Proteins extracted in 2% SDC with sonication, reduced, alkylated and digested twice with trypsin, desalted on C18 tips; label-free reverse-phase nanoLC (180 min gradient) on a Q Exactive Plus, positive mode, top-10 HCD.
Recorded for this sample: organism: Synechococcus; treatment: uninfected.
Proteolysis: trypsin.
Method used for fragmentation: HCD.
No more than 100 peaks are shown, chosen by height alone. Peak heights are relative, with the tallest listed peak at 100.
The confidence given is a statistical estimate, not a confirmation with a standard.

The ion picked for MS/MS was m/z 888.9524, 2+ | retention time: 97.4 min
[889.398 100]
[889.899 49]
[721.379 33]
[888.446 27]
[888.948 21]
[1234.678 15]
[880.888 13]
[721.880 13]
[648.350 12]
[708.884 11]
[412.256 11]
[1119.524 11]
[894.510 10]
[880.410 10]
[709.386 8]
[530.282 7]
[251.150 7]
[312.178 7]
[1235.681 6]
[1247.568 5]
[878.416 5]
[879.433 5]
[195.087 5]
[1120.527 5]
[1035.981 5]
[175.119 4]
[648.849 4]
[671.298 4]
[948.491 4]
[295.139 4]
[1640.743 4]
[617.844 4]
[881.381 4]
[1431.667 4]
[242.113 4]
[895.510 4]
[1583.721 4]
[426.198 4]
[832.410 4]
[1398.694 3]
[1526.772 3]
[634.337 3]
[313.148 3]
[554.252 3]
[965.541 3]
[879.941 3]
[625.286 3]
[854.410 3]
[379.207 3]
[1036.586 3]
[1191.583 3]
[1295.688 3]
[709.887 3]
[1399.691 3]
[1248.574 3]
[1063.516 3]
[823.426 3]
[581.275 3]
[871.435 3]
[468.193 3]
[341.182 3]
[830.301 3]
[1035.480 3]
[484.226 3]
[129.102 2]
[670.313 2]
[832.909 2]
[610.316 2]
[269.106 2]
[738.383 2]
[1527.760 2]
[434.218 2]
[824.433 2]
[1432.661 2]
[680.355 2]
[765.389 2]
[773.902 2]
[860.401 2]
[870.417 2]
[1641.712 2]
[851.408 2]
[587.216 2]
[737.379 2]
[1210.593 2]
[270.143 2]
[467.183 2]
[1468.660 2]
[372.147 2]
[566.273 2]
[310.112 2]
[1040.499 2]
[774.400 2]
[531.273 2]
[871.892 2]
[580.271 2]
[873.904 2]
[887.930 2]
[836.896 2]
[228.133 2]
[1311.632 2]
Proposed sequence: LHQSTGLSVLAADGDHR
Assignment confidence: probable
Alternative assignments: n/a
Modifications: none; Chemical formula: C74H121N25O26; Precursor error: -0.7 ppm; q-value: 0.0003
Ions assigned: parent^2+ (888.95); b2 (251.15); y2 (312.18); y1 (175.12); y16^2+ (832.41); y14 (1398.69); y15 (1526.77); y8 (854.41); b3 (379.21); b10 (1036.59); y14 isotope (1399.69); y4 (484.23); y16^2+ isotope (832.91); y10 (1040.50)
Likely co-fragmented peptide: HGDNYQDNTVSLC[Carbamidomethyl]VR (2+), giving b2 (195.09); b3 (310.11); y3 (434.22); b5 (587.22); y5 (634.34); b7 (830.30); y8 (948.49); y9 (1063.52); y10 (1191.58)